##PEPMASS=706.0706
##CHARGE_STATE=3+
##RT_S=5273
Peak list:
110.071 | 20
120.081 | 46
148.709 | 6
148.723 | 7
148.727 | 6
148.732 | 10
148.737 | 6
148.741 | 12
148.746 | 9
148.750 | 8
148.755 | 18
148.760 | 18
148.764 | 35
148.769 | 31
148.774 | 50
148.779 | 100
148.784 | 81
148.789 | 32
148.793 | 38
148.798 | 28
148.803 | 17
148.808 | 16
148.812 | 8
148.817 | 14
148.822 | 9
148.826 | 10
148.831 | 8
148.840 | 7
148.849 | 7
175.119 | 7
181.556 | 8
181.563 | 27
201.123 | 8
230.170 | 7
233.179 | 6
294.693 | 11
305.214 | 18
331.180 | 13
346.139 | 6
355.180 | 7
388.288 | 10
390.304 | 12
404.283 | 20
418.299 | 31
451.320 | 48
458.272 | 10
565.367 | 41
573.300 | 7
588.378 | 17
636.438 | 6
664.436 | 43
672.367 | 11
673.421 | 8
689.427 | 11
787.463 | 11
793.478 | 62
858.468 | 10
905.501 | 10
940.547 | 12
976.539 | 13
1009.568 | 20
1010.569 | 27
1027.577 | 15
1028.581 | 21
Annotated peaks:
  451.320 y1
  588.378 y2
  294.693 y2^2
  689.427 y3
  905.501 y5
  976.539 y6
  418.299 b1
  565.367 b2
  664.436 b3
  793.478 b4
  940.547 b5
  1027.577 b6
  1009.568 b6-18
  390.304 a1
  636.438 a3
  110.071 imm H
  120.081 imm F
  305.214 cleaved tag
Proposed peptide: [TMTpro]-IFVEFSIASETHK[TMTpro]
Assignment confidence: secure, 99%
Other possibilities: none found
Modifications: a TMTpro tag on the N-terminus and a TMTpro tag on K13
Calculated monoisotopic mass: 2115.1861 Da
Error: +1.8 ppm
Bond coverage: 11 of 12
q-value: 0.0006
Species: Homo sapiens
Residues the ladder does not order: S9-E10

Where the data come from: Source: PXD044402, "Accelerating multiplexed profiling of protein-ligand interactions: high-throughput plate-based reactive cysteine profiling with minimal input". The sample under study is from Homo sapiens. Sample conditions: strain: HEK293T; material: cell lysate; extract: DBIA-labelled cysteine peptides, streptavidin enrichment. Proteolysis was carried out with trypsin. Data were collected with HCD fragmentation on Orbitrap Eclipse.